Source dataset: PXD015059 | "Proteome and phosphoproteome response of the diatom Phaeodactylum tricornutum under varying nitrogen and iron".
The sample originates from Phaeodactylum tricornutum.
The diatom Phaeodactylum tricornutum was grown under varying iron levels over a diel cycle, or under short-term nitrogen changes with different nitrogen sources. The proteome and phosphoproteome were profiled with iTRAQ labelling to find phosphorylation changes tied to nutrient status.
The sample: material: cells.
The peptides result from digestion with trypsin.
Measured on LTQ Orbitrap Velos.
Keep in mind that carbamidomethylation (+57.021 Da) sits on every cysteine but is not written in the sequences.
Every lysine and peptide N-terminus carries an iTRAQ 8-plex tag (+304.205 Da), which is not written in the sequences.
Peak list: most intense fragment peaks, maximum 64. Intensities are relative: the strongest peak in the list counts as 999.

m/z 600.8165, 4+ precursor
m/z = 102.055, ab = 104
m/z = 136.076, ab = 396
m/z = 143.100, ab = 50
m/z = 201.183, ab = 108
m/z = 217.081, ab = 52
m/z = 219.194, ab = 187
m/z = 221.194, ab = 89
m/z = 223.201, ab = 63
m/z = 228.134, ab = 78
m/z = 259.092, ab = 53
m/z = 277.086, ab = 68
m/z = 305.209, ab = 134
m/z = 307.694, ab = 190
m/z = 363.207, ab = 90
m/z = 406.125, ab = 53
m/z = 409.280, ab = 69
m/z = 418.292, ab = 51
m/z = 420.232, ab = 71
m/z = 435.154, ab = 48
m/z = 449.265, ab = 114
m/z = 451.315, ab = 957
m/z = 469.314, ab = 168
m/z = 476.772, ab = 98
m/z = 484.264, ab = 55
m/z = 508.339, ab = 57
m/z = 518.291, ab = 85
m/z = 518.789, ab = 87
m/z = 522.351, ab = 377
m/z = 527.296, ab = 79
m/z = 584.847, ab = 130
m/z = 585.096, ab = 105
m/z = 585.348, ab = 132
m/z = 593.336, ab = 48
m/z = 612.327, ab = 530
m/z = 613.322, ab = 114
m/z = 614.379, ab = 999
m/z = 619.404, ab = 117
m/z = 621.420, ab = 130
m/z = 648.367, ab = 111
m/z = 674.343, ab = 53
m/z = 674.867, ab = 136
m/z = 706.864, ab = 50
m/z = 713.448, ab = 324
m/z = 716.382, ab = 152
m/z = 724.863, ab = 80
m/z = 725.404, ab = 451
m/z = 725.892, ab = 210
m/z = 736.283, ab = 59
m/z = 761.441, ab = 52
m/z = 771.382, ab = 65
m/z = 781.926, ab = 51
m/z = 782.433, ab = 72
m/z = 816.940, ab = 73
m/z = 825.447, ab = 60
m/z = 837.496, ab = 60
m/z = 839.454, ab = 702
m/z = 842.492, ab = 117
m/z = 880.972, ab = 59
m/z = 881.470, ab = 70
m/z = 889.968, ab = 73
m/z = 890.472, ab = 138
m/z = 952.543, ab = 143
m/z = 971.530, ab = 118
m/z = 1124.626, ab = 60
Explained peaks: y1 (451.32), y2 (614.38), y2²⁺ (307.69), y3 (713.45), y4 (842.49), y5 (971.53), y9²⁺ (674.34), y10²⁺ (724.86), b2 (449.27), b3 (612.33), b4 (725.40), b5 (839.45), b6 (952.54), b8 (1124.63), internal LN (228.13), internal EE (259.09), internal M[Oxidation]E (277.09), internal M[Oxidation]EE (406.13), internal GTM[Oxidation]E (435.15), imm(E) (102.06), imm(Y) (136.08), whole tag (305.21)
Interpretation: GSYLNITAGTM[Oxidation]EEVYK - very strong, 99%
Modified residues: oxidation on M11; Monoisotopic mass: 2399.2504 Da; Matched intensity: 58%; Bond coverage: 12 of 15; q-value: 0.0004; Precursor neutral mass: 2399.237 Da; Residues the ladder does not order: G1-S2, G9-M11